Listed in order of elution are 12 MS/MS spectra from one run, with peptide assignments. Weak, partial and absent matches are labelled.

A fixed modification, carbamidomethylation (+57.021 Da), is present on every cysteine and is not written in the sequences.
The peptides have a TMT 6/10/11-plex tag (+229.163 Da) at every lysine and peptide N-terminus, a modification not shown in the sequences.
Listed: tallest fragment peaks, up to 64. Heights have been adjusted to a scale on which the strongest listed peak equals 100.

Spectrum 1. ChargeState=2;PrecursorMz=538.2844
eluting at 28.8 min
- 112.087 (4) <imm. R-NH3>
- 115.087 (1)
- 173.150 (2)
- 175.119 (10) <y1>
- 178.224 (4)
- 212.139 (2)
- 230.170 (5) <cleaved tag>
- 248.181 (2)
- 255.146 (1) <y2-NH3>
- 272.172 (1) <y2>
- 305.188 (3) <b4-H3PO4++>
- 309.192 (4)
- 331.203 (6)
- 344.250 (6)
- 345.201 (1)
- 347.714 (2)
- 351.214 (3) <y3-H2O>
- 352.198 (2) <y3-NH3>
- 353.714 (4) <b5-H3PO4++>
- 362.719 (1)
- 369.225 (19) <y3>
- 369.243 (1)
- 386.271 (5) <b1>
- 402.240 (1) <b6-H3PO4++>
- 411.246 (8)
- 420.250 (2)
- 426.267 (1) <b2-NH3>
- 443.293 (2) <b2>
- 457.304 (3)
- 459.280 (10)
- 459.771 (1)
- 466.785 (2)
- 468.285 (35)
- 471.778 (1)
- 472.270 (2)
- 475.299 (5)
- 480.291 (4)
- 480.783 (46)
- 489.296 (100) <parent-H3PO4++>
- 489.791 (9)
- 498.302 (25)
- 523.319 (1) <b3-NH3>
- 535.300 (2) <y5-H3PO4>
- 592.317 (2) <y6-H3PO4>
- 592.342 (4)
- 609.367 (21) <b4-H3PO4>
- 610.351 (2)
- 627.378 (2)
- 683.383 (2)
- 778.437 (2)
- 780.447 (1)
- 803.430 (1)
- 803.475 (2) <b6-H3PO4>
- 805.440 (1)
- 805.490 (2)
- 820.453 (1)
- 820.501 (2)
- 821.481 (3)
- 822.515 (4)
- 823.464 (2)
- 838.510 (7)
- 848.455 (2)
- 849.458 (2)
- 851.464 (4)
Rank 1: RGPS[Phospho]PPR 0.99
Modifications: phosphorylation on S4
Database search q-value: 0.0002

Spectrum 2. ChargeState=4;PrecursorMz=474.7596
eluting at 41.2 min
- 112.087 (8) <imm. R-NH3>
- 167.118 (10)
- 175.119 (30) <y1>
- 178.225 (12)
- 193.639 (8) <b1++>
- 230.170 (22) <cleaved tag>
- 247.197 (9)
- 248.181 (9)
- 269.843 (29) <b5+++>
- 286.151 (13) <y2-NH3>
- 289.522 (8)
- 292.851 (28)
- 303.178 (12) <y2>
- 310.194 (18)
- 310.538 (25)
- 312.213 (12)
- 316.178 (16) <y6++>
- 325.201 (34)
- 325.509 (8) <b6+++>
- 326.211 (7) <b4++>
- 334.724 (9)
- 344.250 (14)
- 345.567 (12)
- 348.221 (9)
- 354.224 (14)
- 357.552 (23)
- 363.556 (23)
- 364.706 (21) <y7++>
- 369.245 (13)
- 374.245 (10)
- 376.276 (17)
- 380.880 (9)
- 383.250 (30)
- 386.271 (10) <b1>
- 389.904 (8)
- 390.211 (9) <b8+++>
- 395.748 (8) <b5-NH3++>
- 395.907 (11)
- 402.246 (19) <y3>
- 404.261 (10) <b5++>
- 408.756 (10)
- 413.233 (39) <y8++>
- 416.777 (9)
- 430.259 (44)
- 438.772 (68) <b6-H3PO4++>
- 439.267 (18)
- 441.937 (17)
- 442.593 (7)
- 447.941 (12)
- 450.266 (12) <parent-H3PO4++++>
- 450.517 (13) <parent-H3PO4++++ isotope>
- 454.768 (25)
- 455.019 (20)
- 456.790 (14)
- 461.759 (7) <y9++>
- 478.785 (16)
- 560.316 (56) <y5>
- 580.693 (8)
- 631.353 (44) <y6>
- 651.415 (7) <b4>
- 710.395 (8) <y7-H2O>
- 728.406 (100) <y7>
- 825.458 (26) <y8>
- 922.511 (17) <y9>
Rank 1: RPPARS[Phospho]PPPASAVQR 0.99
Modifications: phosphorylation on S6
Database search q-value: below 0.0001
From protein: Nuclear envelope pore membrane protein POM 121 (Pom121, Q8K3Z9)
Position in protein: 154-168

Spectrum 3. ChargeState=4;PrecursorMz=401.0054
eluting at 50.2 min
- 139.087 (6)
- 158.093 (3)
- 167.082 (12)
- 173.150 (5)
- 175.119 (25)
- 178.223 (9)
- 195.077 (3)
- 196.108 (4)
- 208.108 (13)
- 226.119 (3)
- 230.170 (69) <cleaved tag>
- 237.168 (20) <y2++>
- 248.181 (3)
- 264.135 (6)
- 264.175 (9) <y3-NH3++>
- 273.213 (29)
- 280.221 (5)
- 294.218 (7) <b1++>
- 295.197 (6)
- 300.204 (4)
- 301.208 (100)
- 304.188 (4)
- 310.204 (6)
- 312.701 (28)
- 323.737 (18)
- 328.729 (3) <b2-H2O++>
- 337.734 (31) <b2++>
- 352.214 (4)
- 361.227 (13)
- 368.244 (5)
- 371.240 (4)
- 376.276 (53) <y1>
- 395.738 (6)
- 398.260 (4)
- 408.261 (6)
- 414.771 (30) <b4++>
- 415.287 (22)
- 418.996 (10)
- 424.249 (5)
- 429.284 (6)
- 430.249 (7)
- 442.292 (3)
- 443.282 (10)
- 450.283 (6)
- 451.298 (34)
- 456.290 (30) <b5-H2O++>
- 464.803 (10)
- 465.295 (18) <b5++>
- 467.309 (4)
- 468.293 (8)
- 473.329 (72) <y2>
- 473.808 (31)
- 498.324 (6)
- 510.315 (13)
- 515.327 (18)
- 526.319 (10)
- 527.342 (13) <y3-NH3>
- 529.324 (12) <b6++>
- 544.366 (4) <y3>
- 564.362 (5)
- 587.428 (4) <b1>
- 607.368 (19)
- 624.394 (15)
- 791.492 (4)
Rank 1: KSPGTQAPK 0.99
Modifications: only the fixed ones
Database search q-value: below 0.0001
From protein: Nucleolar and coiled-body phosphoprotein 1 (Nolc1, E9Q5C9)
Position in protein: 311-319

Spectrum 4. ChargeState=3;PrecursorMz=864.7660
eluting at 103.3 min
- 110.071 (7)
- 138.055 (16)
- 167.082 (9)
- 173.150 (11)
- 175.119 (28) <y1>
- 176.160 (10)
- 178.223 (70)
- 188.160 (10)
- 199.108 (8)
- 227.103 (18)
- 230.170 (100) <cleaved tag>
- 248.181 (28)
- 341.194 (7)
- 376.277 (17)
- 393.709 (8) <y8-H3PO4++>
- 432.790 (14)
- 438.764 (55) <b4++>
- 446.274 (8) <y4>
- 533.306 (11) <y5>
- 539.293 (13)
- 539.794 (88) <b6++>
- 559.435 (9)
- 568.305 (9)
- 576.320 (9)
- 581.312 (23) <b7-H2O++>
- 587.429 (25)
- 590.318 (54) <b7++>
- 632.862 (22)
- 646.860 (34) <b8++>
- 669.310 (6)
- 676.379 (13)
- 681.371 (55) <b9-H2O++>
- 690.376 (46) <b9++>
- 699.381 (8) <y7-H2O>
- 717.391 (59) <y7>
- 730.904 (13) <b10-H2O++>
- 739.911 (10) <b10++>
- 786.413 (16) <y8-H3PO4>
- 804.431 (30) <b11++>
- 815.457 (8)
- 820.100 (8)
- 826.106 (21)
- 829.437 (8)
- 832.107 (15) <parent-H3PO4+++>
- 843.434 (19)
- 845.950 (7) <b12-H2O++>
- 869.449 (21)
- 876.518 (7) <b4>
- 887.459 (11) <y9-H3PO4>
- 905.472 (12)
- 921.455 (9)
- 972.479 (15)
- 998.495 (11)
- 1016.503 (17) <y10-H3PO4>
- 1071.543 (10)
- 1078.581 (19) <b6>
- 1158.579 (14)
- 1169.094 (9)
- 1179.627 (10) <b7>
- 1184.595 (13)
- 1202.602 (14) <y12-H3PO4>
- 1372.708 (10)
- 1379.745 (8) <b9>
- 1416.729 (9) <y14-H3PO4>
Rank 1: SKSDSDTLSVETS[Phospho]PSSVATR 0.90 or SKSDSDTLSVET[Phospho]SPSSVATR 0.05
The site of the modification is ambiguous.
Modifications: phosphorylation on S13
From protein: DNA (cytosine-5)-methyltransferase 1 (Dnmt1, P13864)
Position in protein: 138-157

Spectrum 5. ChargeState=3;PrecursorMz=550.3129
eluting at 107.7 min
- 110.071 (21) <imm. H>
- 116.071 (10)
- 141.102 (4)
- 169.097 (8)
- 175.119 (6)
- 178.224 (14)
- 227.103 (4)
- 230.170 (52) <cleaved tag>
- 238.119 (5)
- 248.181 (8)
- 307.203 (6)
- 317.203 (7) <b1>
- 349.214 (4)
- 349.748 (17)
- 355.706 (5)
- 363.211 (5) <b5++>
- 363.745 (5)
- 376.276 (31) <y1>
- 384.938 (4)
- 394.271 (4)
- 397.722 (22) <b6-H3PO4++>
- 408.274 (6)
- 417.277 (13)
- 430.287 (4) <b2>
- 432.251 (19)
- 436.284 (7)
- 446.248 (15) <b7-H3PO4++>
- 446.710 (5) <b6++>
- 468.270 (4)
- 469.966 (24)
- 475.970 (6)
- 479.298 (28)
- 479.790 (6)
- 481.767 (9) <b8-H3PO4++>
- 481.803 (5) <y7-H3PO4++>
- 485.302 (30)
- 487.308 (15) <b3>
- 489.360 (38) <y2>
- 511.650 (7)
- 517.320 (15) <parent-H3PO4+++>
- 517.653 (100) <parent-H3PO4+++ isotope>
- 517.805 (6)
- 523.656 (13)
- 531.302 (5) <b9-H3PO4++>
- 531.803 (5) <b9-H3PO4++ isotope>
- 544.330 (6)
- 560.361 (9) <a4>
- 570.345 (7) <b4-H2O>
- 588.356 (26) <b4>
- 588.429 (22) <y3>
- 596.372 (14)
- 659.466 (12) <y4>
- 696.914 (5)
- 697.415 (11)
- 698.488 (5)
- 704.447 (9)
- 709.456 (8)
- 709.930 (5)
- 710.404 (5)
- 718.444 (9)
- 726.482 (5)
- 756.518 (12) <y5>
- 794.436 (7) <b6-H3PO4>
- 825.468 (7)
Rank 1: SLGTHS[Phospho]PAVLK isolated at M+1 0.90
Modifications: phosphorylation on S6

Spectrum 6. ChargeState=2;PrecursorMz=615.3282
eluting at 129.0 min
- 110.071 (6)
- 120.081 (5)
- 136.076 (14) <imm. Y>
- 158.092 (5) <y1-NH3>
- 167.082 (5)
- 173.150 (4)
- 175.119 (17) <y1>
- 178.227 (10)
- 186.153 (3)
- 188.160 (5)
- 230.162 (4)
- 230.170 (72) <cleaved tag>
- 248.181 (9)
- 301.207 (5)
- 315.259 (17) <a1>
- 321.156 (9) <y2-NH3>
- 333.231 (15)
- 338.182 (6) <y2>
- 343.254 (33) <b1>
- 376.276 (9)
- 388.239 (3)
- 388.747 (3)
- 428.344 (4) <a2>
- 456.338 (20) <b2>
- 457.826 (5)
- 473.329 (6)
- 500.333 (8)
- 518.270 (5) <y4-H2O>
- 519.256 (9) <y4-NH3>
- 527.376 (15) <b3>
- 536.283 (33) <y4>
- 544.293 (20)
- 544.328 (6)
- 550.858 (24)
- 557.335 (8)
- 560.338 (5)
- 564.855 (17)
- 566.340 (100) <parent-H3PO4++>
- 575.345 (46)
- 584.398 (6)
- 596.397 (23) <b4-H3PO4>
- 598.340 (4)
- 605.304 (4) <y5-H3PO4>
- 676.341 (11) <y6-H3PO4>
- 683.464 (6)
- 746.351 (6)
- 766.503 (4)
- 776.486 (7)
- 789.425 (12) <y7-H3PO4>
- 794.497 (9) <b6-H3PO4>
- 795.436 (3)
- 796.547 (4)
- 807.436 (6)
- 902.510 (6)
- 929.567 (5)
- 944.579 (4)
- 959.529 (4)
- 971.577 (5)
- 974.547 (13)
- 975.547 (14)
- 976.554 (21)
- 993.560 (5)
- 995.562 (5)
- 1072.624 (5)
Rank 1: LLAS[Phospho]PTYR 0.99
Modifications: phosphorylation on S4
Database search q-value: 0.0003
From protein: Ribosome biogenesis protein SLX9 homolog (Slx9, P58468)
Position in protein: 189-196

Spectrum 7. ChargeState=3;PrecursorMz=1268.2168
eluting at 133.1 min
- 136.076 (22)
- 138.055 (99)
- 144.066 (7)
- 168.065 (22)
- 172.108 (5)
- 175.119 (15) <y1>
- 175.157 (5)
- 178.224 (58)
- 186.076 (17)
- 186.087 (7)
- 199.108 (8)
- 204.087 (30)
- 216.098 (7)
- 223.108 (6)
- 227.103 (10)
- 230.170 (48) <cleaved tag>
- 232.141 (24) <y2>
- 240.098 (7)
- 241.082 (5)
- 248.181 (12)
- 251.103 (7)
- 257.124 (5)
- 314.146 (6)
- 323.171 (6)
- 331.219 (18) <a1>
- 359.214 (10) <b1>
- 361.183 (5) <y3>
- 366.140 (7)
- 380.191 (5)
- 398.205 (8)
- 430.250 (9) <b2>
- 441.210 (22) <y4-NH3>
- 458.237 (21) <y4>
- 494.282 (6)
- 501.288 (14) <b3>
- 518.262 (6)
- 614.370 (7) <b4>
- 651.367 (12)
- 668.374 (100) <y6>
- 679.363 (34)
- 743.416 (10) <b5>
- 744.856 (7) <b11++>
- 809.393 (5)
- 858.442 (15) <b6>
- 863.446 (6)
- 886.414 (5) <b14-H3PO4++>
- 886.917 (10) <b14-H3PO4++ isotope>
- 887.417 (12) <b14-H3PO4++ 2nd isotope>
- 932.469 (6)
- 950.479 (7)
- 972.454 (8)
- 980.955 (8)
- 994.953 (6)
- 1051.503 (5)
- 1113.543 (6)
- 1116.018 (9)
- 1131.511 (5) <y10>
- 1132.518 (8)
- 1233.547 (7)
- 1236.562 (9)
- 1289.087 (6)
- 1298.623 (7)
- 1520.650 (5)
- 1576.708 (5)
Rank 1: EAALEDRESEEVS[Phospho]DSELEQTDSCTDPLPEGR 0.75 or EAALEDRESEEVSDS[Phospho]ELEQTDSCTDPLPEGR 0.05 or EAALEDRESEEVSDSELEQT[Phospho]DSCTDPLPEGR 0.05
The site of the modification is ambiguous.
From protein: Poly(A)-specific ribonuclease PARN (Parn, Q8VDG3)
Position in protein: 561-591

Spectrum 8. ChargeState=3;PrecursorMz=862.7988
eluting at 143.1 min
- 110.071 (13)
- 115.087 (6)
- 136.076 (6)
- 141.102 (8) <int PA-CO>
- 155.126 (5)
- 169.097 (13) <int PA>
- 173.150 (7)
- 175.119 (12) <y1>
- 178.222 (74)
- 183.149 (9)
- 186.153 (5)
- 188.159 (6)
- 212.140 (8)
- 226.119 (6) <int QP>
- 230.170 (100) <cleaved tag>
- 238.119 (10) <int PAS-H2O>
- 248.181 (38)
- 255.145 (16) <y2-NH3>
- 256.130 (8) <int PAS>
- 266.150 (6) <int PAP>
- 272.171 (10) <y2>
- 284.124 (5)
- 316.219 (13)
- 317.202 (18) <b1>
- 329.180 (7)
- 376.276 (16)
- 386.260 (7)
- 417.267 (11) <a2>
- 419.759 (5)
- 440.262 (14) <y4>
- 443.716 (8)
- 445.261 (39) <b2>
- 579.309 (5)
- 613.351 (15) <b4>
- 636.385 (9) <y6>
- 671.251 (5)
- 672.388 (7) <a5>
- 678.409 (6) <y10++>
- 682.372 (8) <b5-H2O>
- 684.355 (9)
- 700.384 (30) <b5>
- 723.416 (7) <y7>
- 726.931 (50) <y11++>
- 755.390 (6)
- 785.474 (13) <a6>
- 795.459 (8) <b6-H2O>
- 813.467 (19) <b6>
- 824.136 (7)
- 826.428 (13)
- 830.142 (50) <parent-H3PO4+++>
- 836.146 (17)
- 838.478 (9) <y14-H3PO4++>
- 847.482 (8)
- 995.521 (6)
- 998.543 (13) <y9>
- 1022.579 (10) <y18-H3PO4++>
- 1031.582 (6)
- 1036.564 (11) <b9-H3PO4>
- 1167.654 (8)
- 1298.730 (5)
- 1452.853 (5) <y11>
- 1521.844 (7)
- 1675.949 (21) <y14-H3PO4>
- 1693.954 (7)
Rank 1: SQPASIPGS[Phospho]PKFQSPVPAPR 0.99
Modifications: phosphorylation on S9
From protein: Pleckstrin homology-like domain family B member 1 (Phldb1, Q6PDH0)
Position in protein: 374-393

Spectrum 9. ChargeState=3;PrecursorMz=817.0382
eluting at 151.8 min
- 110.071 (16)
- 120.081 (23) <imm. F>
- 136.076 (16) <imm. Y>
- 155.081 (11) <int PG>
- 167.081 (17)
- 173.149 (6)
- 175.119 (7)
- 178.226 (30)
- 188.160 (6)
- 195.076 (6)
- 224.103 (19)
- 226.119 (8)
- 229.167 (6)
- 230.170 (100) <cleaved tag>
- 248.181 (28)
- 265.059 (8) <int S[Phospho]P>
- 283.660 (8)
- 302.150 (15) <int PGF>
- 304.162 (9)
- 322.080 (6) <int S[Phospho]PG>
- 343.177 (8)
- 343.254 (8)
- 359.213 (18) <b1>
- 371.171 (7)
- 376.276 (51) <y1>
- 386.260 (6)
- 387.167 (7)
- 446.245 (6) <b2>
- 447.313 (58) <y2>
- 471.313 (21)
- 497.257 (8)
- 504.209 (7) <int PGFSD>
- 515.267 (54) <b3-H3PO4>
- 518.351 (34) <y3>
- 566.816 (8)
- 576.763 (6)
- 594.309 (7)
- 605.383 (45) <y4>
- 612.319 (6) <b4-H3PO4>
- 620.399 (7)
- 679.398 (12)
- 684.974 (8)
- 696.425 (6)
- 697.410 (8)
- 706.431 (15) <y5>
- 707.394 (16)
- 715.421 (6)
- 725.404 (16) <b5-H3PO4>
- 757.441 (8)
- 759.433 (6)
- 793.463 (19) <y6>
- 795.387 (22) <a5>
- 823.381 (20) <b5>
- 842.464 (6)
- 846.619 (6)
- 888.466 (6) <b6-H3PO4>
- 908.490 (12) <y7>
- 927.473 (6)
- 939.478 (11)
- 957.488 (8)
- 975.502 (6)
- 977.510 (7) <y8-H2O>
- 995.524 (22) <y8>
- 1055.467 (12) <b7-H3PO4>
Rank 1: ESS[Phospho]PLYS[Phospho]PGFSDSTSAAK 0.95
Modifications: phosphorylation on S3 and phosphorylation on S7
From protein: Microtubule-associated protein 1B (Map1b, P14873)
Position in protein: 1787-1804

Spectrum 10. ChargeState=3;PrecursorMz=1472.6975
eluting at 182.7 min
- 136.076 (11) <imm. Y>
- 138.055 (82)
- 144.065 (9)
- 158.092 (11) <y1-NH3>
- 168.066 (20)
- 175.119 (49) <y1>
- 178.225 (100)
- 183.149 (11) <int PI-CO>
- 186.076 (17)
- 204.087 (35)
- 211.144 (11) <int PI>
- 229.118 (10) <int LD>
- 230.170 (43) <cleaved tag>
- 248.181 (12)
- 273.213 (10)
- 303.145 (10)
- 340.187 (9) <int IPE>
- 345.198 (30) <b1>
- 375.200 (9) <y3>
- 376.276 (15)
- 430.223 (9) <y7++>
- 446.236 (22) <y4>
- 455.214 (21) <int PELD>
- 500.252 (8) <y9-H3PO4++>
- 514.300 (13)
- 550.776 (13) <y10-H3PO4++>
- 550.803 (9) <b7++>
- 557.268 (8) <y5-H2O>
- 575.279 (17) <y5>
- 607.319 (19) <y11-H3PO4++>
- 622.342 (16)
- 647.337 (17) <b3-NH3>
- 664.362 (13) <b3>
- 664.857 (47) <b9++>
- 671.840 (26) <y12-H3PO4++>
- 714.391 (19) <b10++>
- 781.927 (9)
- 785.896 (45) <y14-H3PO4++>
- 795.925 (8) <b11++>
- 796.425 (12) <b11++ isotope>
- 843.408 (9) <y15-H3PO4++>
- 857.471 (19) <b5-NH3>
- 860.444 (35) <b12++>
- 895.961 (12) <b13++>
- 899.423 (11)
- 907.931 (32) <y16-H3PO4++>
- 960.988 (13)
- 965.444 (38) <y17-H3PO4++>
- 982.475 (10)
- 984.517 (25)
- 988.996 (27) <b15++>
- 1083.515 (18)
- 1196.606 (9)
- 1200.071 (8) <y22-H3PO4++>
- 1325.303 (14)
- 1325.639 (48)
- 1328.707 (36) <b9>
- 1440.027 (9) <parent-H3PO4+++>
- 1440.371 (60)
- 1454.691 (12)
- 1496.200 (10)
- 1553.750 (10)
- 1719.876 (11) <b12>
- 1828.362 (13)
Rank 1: DYRPIPELDVYEAEGLALDDEDVEELTAS[Phospho]QREAAER 0.65 or DYRPIPELDVYEAEGLALDDEDVEELT[Phospho]ASQREAAER 0.35
The site of the modification is ambiguous.
From protein: DNA replication licensing factor MCM2 (Mcm2, P97310)
Position in protein: 80-115

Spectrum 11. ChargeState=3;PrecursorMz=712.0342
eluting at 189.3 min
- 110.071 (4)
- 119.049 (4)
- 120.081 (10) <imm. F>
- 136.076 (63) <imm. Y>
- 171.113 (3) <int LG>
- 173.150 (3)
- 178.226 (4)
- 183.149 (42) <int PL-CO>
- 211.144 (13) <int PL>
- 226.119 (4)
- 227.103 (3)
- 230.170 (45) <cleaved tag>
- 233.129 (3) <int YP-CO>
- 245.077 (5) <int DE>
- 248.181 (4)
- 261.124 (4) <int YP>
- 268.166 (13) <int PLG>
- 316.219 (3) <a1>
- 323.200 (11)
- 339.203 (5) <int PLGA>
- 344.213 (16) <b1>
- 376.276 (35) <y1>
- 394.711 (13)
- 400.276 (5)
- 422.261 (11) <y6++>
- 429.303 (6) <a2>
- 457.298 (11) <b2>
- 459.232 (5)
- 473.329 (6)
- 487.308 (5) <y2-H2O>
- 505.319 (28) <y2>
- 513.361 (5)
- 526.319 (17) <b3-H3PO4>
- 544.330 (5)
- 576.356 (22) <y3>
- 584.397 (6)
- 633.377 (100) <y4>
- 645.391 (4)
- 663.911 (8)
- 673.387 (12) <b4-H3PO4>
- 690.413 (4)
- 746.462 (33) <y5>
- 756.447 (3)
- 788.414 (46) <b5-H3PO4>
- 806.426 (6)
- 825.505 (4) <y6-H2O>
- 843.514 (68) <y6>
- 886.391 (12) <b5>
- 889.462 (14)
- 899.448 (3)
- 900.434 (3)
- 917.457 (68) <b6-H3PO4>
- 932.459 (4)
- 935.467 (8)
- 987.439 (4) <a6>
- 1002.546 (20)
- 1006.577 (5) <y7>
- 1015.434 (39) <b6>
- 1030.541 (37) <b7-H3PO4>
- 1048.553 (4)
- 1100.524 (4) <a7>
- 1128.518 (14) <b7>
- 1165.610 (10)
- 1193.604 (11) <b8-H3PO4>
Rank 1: NLS[Phospho]FDELYPLGAEK 0.99
Modifications: phosphorylation on S3
From protein: Protein ELYS (Ahctf1, Q8CJF7)
Position in protein: 1539-1552

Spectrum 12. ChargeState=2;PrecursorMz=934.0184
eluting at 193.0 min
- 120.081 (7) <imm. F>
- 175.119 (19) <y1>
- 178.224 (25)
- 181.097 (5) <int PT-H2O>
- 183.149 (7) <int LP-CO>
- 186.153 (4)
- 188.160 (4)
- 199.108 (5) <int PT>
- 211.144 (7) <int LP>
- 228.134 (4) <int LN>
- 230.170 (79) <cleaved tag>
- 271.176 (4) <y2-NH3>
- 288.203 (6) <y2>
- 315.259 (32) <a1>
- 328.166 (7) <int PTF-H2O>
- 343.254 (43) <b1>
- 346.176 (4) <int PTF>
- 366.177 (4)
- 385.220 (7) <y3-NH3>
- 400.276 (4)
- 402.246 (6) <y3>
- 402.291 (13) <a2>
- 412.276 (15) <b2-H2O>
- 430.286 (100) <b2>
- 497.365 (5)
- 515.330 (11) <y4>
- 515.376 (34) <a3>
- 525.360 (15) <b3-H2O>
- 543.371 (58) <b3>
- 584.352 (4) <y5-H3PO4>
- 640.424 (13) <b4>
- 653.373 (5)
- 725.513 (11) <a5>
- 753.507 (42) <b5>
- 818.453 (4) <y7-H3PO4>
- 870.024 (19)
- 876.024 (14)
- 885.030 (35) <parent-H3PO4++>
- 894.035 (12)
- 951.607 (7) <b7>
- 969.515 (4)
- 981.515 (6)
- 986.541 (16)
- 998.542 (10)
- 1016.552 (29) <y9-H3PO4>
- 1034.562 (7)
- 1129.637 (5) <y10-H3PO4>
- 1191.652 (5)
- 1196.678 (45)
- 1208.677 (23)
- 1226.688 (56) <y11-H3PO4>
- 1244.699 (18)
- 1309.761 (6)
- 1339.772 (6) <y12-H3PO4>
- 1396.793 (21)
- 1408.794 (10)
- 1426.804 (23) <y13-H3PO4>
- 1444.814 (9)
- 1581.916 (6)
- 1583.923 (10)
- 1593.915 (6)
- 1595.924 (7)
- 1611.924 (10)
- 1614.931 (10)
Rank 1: ISLPLPTFSS[Phospho]LNLR 0.80 or ISLPLPTFS[Phospho]SLNLR 0.20
The site of the modification is ambiguous.
From protein: Vimentin (Vim, P20152)
Position in protein: 411-424

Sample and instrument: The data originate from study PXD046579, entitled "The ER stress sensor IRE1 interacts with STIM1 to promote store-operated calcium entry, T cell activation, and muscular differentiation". Taxon: Mus musculus. Phosphoproteomic comparison of IRE1 knockout mouse embryonic fibroblasts with knockout cells re-expressing HA-tagged IRE1, grown in 25 mM glucose medium. Biological replicates of both genotypes were TMT-labelled, pooled and analysed in a single multiplexed run after phosphopeptide enrichment. Sample details: strain: mouse embryonic fibroblasts; material: cells; medium: 25 mM glucose medium; extract: Fe-NTA phosphopeptide enrichment; mixed genotypes: IRE1 knockout and IRE1 knockout with IRE1-HA re-expression. Cleavage enzyme: trypsin. MS2 spectra: HCD, acquired on Orbitrap Fusion Lumos.